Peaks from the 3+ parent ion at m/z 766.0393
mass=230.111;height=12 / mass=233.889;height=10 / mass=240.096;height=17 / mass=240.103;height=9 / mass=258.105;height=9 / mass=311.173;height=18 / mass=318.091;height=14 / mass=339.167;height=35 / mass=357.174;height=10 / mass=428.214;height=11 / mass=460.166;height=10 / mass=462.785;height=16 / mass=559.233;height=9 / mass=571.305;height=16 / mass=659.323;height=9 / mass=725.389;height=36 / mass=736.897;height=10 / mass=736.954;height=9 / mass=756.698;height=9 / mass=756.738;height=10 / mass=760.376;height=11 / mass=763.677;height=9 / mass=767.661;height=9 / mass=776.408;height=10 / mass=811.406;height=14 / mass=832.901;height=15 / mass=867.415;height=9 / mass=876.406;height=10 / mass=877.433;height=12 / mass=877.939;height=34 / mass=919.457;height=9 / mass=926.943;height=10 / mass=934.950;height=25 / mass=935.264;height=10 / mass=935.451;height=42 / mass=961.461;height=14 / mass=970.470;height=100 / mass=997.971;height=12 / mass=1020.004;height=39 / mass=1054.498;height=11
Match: [+42.0106]-AGSVADSDAVVKLDDGHLNNSLG
How sure: strong, 90%
Mods: acetylation on the N-terminus | Formula: C95H154N28O38 | Calculated mass: 2295.0979 Da | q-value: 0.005 | Order not shown by the fragments: A1-S3, S7-D8, A9-D15, G16-S21, L22-G23
Ions assigned: {"y19++": 970.470, "y18++ M+1": 935.451, "y20++": 1020.004, "b4-H2O+": 339.167, "y18++": 934.950, "b3-H2O+": 240.096, "y19-H2O++": 961.461, "y8+": 811.406, "DSD internal": 318.091, "y17++": 877.433, "a3+": 230.111, "b5+": 428.214, "b21++": 1054.498, "y15++": 776.408, "b4+": 357.174, "b3+": 258.105}

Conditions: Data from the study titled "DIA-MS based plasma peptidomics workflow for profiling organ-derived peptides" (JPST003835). Organism: Mus musculus. Digestion protocol: none (no protease). Data were collected on timsTOF HT.